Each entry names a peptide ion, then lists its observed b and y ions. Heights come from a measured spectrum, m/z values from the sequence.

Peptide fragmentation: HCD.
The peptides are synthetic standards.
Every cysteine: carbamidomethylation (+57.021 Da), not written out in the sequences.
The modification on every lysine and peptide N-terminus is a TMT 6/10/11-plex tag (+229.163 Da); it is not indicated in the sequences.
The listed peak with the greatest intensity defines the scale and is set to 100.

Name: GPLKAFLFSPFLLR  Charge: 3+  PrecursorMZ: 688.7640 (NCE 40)
BEGIN PEAKS
175.119 = 100% y1
287.192 = 25% b1
288.203 = 8% y2
401.287 = 8% y3
427.797 = 28% b4^2
463.315 = 33% b5^2
497.328 = 11% b3
536.850 = 72% b6^2
548.355 = 10% y4
593.392 = 65% b7^2
645.408 = 35% y5
666.926 = 39% b8^2
710.442 = 58% b9^2
732.440 = 35% y6
832.502 = 17% b11^2
879.509 = 48% y7
889.550 = 15% y13^2
992.593 = 34% y8
1139.661 = 32% y9
1210.698 = 41% y10
END PEAKS

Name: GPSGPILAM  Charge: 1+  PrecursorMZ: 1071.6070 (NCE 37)
BEGIN PEAKS
150.058 = 1% y1
221.095 = 1% y2
287.192 = 54% b1
334.180 = 1% y3
384.244 = 9% b2
471.276 = 52% b3
528.298 = 100% b4
544.316 = 3% y5
625.351 = 28% b5
738.435 = 97% b6
785.423 = 4% y8
851.519 = 60% b7
922.556 = 20% b8
END PEAKS

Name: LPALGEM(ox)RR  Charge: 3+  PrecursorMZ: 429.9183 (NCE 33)
BEGIN PEAKS
166.114 = 8% y2^2
175.119 = 33% y1
239.631 = 39% y3^2
304.153 = 1% y4^2
331.220 = 2% y2
332.663 = 2% y5^2
343.254 = 70% b1
389.205 = 1% y6^2
424.724 = 1% y7^2
440.307 = 5% b2
473.250 = 19% y8^2
511.344 = 100% b3
557.318 = 3% b8^2
624.428 = 8% b4
664.320 = 1% y5
681.450 = 7% b5
810.492 = 11% b6
END PEAKS